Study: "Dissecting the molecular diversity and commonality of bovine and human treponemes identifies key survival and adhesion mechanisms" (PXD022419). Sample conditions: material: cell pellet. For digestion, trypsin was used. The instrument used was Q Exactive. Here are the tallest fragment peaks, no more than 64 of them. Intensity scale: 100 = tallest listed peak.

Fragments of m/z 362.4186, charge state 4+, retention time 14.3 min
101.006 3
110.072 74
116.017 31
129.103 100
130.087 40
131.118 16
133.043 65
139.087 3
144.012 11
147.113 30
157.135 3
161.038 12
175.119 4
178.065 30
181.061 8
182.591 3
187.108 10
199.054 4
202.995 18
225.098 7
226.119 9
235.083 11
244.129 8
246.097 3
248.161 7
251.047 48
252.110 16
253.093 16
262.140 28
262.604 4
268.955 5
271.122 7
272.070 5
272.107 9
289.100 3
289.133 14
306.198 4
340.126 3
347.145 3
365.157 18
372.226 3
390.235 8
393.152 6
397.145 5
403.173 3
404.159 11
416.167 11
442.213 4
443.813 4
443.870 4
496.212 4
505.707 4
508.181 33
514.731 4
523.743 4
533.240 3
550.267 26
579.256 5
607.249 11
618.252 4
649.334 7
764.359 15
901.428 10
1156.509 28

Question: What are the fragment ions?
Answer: 110.072 imm(H), 129.103 y1-H2O+, 130.087 y1-NH3+, 133.043 imm(C(cam)), 147.113 y1+, 187.108 y3-NH3++, 244.129 y2-H2O+, 262.140 y2+, 340.126 internal SHD, 372.226 y3-H2O+, 390.235 y3+, 397.145 internal GSHD, 404.159 internal C(cam)KD, 442.213 y7-H2O++, 514.731 y9-NH3++, 533.240 y4-NH3+, 550.267 y4+, 649.334 y5+, 764.359 y6+, 901.428 y7+, 1156.509 y10-NH3+

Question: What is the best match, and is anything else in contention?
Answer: LC(cam)QGSHDVC(cam)KDK (99%)